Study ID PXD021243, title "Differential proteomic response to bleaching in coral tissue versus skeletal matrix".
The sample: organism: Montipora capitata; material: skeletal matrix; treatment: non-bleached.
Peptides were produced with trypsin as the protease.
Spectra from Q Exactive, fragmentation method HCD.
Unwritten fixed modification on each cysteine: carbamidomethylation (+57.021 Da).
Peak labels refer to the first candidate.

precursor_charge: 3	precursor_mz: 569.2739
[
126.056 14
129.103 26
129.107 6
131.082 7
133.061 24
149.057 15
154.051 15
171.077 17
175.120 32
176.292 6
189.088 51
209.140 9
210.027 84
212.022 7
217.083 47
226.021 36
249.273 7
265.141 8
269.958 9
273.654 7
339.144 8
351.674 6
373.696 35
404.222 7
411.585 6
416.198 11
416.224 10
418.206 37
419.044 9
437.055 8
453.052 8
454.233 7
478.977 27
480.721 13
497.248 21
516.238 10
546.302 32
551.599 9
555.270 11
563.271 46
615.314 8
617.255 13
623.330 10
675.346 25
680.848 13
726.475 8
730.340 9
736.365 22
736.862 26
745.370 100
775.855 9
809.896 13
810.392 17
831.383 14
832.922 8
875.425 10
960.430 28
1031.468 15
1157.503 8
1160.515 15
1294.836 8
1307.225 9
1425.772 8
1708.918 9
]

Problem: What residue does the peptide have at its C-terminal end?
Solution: Residue: arginine (R).

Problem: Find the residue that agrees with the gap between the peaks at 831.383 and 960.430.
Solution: gap=129.047; residue=glutamate (E); residue mass=129.043

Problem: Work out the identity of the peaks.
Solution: y1 = 175.120 | a2 = 189.088 | b2 = 217.083 | y4-NH3++ = 265.141 | y4++ = 273.654 | y6++ = 373.696 | b7++ = 416.198 | y3 = 418.206 | y11+++ = 454.233 | b8++ = 480.721 | y12+++ = 497.248 | b9++ = 516.238 | y4 = 546.302 | precursor-H2O+++ = 563.271 | b5 = 617.255 | y10++ = 623.330 | y5 = 675.346 | y11++ = 680.848 | b6 = 730.340 | y12-H2O++ = 736.365 | y12-NH3++ = 736.862 | y12++ = 745.370 | y13++ = 809.896 | y13++ iso1 = 810.392 | b7 = 831.383 | y7 = 875.425 | b8 = 960.430 | b9 = 1031.468 | b10 = 1160.515

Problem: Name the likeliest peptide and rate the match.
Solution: SEEDRLTEAEKNER
ID confidence: 0.99